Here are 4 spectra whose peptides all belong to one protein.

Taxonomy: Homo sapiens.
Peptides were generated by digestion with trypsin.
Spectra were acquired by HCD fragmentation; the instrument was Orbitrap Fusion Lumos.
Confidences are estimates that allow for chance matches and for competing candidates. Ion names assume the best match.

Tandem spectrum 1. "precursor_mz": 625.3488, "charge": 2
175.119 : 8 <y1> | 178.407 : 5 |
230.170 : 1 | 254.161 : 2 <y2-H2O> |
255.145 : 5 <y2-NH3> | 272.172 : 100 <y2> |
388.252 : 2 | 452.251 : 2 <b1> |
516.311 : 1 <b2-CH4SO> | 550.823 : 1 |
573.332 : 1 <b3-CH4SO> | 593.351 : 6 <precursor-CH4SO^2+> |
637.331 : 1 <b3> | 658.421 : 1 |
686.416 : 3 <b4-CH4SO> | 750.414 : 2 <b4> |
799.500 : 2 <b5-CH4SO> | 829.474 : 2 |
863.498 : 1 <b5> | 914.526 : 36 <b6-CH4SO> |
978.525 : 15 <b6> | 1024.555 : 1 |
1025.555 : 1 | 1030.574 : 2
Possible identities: {"(tmtpro)-M(ox)QGILDPR": 0.99}

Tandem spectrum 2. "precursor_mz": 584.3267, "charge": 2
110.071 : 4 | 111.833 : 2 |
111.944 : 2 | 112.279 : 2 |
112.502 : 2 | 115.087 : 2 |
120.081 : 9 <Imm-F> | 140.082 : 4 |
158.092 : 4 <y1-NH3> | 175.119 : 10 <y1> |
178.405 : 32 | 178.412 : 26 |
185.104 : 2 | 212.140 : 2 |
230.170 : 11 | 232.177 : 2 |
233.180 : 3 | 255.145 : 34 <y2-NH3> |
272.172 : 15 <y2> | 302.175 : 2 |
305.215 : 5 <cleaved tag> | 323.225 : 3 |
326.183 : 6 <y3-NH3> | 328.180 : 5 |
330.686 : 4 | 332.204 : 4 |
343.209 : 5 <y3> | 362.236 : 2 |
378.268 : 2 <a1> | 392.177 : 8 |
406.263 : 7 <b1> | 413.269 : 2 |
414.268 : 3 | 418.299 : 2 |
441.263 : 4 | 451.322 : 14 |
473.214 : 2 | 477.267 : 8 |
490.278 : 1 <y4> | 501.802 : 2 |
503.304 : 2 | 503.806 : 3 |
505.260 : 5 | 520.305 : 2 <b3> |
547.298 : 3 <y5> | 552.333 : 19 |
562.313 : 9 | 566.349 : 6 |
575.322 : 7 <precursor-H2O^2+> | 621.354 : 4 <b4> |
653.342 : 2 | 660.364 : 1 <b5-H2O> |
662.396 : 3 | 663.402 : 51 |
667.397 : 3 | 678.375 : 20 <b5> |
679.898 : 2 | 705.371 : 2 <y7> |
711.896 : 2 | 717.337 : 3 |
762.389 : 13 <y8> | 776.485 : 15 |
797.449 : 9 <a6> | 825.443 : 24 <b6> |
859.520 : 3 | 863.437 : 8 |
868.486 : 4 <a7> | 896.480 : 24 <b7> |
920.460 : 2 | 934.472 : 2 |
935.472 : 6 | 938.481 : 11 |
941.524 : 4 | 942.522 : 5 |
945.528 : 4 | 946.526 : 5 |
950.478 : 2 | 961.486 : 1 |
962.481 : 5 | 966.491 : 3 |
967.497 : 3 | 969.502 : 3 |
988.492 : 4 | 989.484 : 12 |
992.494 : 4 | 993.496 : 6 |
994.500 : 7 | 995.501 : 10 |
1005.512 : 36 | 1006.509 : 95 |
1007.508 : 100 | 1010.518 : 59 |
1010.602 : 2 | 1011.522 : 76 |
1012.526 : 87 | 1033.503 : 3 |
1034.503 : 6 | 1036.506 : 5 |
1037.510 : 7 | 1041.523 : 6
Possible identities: {"(tmtpro)-TGGTGFAPR": 0.99}

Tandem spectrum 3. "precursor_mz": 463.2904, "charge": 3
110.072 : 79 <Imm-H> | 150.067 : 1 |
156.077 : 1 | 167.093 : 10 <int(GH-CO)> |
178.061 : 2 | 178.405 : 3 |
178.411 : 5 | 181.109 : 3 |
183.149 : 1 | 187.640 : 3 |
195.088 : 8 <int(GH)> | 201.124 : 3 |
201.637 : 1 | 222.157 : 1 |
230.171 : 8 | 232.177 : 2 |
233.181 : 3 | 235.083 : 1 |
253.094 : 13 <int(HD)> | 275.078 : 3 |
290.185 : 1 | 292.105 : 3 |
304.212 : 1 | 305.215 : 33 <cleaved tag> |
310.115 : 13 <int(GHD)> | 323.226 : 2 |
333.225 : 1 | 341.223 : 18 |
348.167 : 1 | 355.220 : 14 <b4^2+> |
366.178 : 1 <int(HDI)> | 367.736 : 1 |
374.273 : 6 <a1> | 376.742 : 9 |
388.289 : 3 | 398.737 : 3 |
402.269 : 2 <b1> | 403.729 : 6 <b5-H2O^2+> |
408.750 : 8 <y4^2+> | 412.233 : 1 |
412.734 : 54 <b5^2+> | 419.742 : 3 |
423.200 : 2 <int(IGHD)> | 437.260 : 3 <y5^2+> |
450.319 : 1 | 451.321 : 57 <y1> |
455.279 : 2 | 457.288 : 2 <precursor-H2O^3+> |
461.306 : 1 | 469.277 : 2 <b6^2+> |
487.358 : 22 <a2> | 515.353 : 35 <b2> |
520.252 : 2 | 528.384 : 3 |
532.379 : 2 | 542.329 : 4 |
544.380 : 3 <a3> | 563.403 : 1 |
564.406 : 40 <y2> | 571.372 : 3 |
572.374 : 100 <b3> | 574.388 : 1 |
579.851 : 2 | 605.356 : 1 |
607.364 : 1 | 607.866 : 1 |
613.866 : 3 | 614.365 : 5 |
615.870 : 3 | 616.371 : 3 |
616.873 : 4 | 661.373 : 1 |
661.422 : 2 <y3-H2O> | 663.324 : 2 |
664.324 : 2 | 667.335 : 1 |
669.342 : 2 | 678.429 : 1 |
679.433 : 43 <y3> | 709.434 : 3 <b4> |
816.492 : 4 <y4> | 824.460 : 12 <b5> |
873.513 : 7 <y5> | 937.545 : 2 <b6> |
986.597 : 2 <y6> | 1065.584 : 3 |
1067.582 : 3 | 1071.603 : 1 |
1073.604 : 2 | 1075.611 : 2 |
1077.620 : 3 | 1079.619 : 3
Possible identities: {"(tmtpro)-PIGHDIK(tmtpro)": 0.99}

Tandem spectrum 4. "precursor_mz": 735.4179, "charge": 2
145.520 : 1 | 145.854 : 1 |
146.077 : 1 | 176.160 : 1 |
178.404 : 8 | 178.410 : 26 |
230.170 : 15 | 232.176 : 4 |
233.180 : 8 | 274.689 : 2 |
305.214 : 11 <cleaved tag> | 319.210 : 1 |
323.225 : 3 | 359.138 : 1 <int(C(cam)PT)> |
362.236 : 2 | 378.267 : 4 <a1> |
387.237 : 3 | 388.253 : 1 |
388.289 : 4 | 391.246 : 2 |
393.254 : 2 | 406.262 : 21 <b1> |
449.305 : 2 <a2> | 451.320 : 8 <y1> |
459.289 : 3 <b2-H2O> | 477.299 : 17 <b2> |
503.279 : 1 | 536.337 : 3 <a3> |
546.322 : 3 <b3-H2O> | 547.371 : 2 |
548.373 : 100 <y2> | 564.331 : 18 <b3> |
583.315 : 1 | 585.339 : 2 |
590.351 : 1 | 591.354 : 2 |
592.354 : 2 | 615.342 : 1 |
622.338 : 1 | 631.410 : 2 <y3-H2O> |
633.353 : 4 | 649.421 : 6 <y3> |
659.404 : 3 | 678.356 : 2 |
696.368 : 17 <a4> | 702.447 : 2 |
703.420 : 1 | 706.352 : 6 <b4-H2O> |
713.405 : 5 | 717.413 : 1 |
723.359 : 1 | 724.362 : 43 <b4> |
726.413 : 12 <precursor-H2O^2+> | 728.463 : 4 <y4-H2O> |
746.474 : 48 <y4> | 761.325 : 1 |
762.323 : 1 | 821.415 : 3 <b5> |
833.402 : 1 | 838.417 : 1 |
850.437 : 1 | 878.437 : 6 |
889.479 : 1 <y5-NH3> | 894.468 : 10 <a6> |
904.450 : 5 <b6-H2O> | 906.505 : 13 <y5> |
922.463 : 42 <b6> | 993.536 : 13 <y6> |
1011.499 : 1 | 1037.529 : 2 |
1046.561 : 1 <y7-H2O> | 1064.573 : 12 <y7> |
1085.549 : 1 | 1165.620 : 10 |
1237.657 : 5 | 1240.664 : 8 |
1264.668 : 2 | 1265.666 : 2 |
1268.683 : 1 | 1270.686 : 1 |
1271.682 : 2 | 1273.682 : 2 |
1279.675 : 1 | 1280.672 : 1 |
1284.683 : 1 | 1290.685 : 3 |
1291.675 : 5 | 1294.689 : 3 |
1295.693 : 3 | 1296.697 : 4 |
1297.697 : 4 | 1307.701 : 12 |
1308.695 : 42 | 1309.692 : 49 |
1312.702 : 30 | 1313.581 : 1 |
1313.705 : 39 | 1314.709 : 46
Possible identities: {"(tmtpro)-TASC(cam)PTPK(tmtpro)": 0.99}

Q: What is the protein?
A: Gephyrin (GPHN, Q9NQX3).

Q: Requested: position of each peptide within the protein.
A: TGGTGFAPR (85-93), TASCPTPK (281-288), PIGHDIK (459-465), MQGILDPR (646-653).

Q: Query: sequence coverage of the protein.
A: 4%, that is 32 of 736 residues.